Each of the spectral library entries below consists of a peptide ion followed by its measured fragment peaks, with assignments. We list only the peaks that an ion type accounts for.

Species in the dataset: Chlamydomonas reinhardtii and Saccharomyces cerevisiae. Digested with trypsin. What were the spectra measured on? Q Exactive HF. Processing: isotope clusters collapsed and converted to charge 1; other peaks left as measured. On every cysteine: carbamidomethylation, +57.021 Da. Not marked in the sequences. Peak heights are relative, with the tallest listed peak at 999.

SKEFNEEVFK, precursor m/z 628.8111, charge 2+
102.055 66 Imm-E
120.081 205 Imm-F
129.102 999 y_1-H2O
130.087 136 y_1-NH3
147.113 309 y_1
198.125 54 b_2-H2O
199.109 53 b_2-NH3
216.135 204 b_2
294.181 153 y_2
327.166 64 b_3-H2O
345.176 101 b_3
373.138 52 int. NEE
393.252 84 y_3
651.338 33 y_5
765.382 96 y_6
912.440 197 y_7
1023.472 35 y_8-H2O
1041.487 344 y_8
Assignment confidence: high, 99%

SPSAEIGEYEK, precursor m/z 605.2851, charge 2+
84.081 267 Imm-K-NH3
86.097 601 Imm-L/I
102.055 149 Imm-E
129.102 592 y_1-H2O
130.087 219 y_1-NH3
131.082 126 int. SA-CO
136.076 347 Imm-Y
143.118 202 int. IG-CO
147.113 460 y_1
157.097 999 a_2
159.077 214 int. SA
171.114 141 int. IG
185.093 755 b_2
254.114 243 b_3-H2O
258.144 178 y_2-H2O
272.123 247 b_3
276.157 124 y_2
288.120 122 int. SAE
325.150 138 b_4-H2O
439.219 314 y_3
472.207 124 b_5
561.762 226 y_10++
625.284 610 y_5
738.365 546 y_6
867.407 380 y_7
938.446 441 y_8
1007.463 117 y_9-H2O
1025.479 783 y_9
Assignment confidence: high, 99%

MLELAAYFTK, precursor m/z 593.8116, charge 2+
84.081 23 Imm-K-NH3
86.097 137 Imm-L/I
102.056 26 Imm-E
104.053 205 Imm-M
120.081 70 Imm-F
129.102 63 y_1-H2O
130.086 26 y_1-NH3
136.076 72 Imm-Y
147.113 50 y_1
215.139 68 int. LE-CO
217.137 999 a_2
230.150 30 y_2-H2O
235.108 27 int. AY
243.134 104 int. LE
245.132 287 b_2
248.161 128 y_2
249.124 17 int. FT
256.166 25 int. LAA
296.160 33 int. ELA-H2O
306.145 62 int. AAY
311.139 15 int. YF
314.171 34 int. ELA
346.180 12 a_3
356.215 22 int. LEL
374.174 140 b_3
377.219 11 y_3-H2O
382.177 18 int. AYF
385.208 49 int. ELAA
395.229 180 y_3
453.214 13 int. AAYF
487.255 14 b_4
558.293 146 b_5
629.330 134 b_6
682.355 13 y_6-H2O
700.366 228 y_6
813.450 164 y_7
924.480 53 y_8-H2O
942.493 253 y_8
1055.574 59 y_9
Assignment confidence: high, 99%

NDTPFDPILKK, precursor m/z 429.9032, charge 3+
120.081 559 Imm-F
129.102 856 y_1-H2O
130.086 280 y_1-NH3
147.113 484 y_1
202.083 76 a_2
230.078 211 b_2
275.207 191 y_2
324.228 74 int. PIL
326.171 80 int. DPI
360.155 504 int. PFD
388.291 377 y_3
501.377 92 y_4
598.428 999 y_5
713.462 114 y_6
860.523 175 y_7
957.577 476 y_8
Assignment confidence: high, 99%

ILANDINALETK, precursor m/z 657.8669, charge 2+
102.055 115 Imm-E
129.102 442 y_1-H2O
130.087 126 y_1-NH3
147.113 285 y_1
199.181 999 a_2
227.176 524 b_2
248.161 157 y_2
299.173 99 int. LAN
301.114 125 int. AND
490.289 122 y_4
561.318 91 y_5
675.374 189 y_6
788.450 155 y_7
903.475 153 y_8
1017.510 221 y_9
1088.559 583 y_10
Assignment confidence: high, 99%